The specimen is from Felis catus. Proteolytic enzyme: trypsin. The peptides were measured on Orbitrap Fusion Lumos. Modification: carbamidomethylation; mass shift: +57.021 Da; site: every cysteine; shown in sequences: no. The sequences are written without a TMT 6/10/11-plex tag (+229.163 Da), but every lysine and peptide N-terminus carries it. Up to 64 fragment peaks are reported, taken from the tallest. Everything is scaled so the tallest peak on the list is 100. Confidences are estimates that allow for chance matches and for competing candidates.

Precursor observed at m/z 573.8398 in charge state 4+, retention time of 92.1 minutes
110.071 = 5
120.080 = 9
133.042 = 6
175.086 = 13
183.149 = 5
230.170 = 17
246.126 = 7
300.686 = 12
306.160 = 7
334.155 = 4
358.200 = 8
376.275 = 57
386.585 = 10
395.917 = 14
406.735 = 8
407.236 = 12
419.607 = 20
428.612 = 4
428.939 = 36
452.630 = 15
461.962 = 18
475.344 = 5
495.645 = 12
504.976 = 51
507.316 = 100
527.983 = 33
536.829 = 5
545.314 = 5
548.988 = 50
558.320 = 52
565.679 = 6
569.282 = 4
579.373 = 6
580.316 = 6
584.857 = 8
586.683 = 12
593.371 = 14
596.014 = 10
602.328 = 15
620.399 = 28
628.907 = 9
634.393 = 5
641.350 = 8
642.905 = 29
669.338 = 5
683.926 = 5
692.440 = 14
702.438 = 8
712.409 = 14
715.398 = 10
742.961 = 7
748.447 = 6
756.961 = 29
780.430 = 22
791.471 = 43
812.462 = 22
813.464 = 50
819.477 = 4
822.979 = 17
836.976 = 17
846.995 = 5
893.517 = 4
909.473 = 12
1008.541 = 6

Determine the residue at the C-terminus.
It is lysine (K).

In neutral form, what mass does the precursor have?
Multiplying (m/z − 1.00728) by 4 gives a neutral mass of 2291.330 Da.

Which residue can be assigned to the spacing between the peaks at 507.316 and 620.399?
The spacing of 113.083 matches leucine or isoleucine (L/I), whose residue mass is 113.084.

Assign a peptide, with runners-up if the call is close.
  RVDDKLVVECIMK, probability 0.99

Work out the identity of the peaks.
376.275 → y1
507.316 → y2
620.399 → y3
780.430 → y4
909.473 → y5
1008.541 → y6
846.995 → y10++
300.686 → b3++
715.398 → b4
358.200 → b4++
536.829 → b5++
593.371 → b6++
395.917 → b6+++
642.905 → b7++
428.939 → b7+++
692.440 → b8++
461.962 → b8+++
756.961 → b9++
504.976 → b9+++
836.976 → b10++
558.320 → b10+++
893.517 → b11++
596.014 → b11+++
584.857 → b6-NH3++
634.393 → b7-NH3++
683.926 → b8-NH3++
748.447 → b9-NH3++
133.042 → imm. C(cam)
230.170 → whole tag

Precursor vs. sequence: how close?
Error -0.6 ppm vs. calculated m/z 573.8401.